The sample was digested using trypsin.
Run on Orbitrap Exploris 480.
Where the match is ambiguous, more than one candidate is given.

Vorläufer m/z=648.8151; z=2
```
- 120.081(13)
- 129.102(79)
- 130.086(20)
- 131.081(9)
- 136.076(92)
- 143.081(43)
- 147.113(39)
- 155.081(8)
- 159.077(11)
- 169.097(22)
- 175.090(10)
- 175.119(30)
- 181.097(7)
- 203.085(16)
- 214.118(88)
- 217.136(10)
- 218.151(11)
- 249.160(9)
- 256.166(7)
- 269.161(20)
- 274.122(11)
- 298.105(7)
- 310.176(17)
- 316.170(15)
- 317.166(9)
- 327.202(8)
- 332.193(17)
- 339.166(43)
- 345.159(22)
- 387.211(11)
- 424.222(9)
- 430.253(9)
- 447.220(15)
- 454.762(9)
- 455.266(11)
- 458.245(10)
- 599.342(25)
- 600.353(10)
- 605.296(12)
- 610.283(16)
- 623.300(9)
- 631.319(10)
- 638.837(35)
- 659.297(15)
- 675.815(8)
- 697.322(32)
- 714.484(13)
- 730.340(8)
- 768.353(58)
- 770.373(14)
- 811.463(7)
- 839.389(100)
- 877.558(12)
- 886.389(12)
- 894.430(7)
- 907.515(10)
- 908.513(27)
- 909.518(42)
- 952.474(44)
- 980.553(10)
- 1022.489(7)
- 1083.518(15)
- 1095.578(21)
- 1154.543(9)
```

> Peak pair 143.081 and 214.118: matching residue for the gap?
The separation is 71.037, consistent with alanine (A) at residue mass 71.037.

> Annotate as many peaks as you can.
147.113 y_1 +K
218.151 y_2 +A
332.193 y_3 +N
447.220 y_4 +D
610.283 y_5 +Y
697.322 y_6 +S
768.353 y_7 +A
839.389 y_8 +A
952.474 y_9 +L
1083.518 y_10 +M
1154.543 y_11 +A
143.081 b_2 +AA
214.118 b_3 +A
345.159 b_4 +M
458.245 b_5 +L
129.102 y_1-H2O
130.086 y_1-NH3
317.166 a_4
131.081 int(AS-CO)
159.077 int(AS)
175.090 int(AM-CO)
203.085 int(AM)
256.166 int(LAA)
274.122 int(AAM)
316.170 int(AML)
136.076 imm Y

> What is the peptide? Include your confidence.
1. AAAMLAASYDNAK (0.99)

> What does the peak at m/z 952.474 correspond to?
The signal at m/z 952.474 corresponds to y_9, namely the last 9 residues (LAASYDNAK), charge 1+.

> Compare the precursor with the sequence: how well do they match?
Theoretical m/z 648.8163; mass error -1.8 ppm.

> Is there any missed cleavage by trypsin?
Count: 0.

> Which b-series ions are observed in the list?
b2, b3, b4 and b5.